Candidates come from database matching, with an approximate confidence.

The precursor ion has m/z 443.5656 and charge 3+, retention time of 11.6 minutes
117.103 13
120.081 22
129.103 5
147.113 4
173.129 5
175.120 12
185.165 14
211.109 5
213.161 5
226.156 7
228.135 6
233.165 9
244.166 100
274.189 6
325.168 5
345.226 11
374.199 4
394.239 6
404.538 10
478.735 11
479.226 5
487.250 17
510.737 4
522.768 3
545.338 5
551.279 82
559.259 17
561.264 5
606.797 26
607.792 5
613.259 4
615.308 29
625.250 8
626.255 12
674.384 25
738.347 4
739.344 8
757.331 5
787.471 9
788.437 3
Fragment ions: 175.120 [y_1] | 274.189 [y_2] | 345.226 [y_3] | 374.199 [y_6 2+] | 487.250 [y_8 2+] | 522.768 [y_9 2+] | 551.279 [y_10 2+] | 615.308 [y_11 2+] | 228.135 [b_2] | 478.735 [y_8-NH3 2+] | 606.797 [y_11-NH3 2+] | 211.109 [b_2-NH3]
Peptide call: VQGAPERMDAVR
How sure: 0.99
Formula: C54H93N19O18S
Monoisotopic mass: 1327.6667 Da
Error: +6.2 ppm
Matched intensity: 39%
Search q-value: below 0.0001
Source protein: Uncharacterized protein (DVU_1005, Q72DC4)
Position in protein: 355-366
Taxon: Nitratidesulfovibrio vulgaris
Order taken from the database: P5-E6, R7-D9

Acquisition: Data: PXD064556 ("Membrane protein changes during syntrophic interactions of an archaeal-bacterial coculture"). The study covers Nitratidesulfovibrio vulgaris str. Hildenborough and Methanococcus maripaludis S2. Sample conditions: material: whole cells; medium: CCMA medium, anaerobic, 37 °C; time: stationary phase. Protease: trypsin. The spectra come from Orbitrap Exploris 480, and fragmentation was by HCD.